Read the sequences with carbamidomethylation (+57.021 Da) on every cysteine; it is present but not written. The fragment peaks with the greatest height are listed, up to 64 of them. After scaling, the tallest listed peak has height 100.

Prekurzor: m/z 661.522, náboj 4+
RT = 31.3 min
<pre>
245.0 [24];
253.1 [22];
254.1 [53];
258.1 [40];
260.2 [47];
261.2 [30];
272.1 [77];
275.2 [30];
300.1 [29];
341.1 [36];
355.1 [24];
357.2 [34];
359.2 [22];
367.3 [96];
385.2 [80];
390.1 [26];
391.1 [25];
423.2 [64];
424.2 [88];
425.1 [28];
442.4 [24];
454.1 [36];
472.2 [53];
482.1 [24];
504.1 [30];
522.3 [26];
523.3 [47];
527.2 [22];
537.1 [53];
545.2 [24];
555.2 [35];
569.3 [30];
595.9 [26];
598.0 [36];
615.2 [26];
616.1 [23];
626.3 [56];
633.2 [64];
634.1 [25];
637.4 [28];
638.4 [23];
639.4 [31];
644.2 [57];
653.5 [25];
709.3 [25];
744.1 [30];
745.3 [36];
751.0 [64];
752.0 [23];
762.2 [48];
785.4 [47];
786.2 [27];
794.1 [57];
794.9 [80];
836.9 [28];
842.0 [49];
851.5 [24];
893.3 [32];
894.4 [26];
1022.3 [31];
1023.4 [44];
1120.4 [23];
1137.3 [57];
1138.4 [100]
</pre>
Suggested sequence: EAYDHFMENEHDSIYEENDQK - 99%
PTMs: none
Calculated monoisotopic mass: 2642.0503 Da
Explained intensity: 16%
Backbone bonds with an ion: 7 of 20
Protein match: Uncharacterized protein YdbC (ydbC, P96598)
Order not fixed by the main ion series: E1-E8, E10-Y15, Q20-K21
Fragment ions:
y2 275.2
y3 390.1
y4 504.1
b9^2 569.3
y5-H2O 615.2
y5 633.2
y5+i 634.1
y6 762.2
b8 1023.4
b9-NH3 1120.4
b9 1137.3

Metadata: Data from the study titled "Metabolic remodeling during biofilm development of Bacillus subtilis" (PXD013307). The sample under study is from Bacillus subtilis subsp. subtilis NCIB 3610 = ATCC 6051 = DSM 10. Sample details: strain: NCIB 3610; material: pellicle biofilm cells; time: 32 h. The protease used was trypsin. Precursors were fragmented using HCD. MS2 resolution: low (0.5 m/z tolerance).